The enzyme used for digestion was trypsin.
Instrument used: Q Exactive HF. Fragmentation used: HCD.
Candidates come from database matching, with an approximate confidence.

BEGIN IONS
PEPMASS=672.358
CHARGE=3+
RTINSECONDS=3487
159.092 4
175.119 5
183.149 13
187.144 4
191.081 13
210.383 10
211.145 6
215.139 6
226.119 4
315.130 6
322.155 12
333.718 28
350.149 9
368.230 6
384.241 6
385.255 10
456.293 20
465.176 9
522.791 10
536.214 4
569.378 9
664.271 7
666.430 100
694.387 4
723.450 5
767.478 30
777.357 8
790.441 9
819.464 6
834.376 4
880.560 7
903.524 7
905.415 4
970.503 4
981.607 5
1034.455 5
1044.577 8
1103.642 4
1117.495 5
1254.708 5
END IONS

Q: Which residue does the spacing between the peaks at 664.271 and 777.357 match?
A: The distance between the peaks is 113.086, which fits the residue mass of leucine or isoleucine (L/I), 113.084.

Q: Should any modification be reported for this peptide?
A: No, none to report.

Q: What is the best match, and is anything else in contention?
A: YWDAQLGAETLTPIAPIR
Confidence in the match: very high, 99%

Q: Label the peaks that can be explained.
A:
175.119,y_1 +R
385.255,y_3 +PI
456.293,y_4 +A
569.378,y_5 +I
666.430,y_6 +P
333.718,y_6(2+)
767.478,y_7 +T
384.241,y_7(2+)
880.560,y_8 +L
981.607,y_9 +T
350.149,b_2 +YW
465.176,b_3 +D
536.214,b_4 +A
664.271,b_5 +Q
777.357,b_6 +L
834.376,b_7 +G
905.415,b_8 +A
1034.455,b_9 +E
368.230,y_3-NH3
1117.495,b_10-H2O
322.155,a_2
183.149,int. PI-CO
187.144,int. TL-CO
211.145,int. PI
215.139,int. TL
315.130,int. DAQ
159.092,immonium W

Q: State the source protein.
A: Sulfolipid biosynthesis protein SqdB (sqdB, P73128), residues 37 to 54.

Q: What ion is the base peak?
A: Identity of m/z 666.430: y_6 - the last 6 residues (PIAPIR), charge 1+.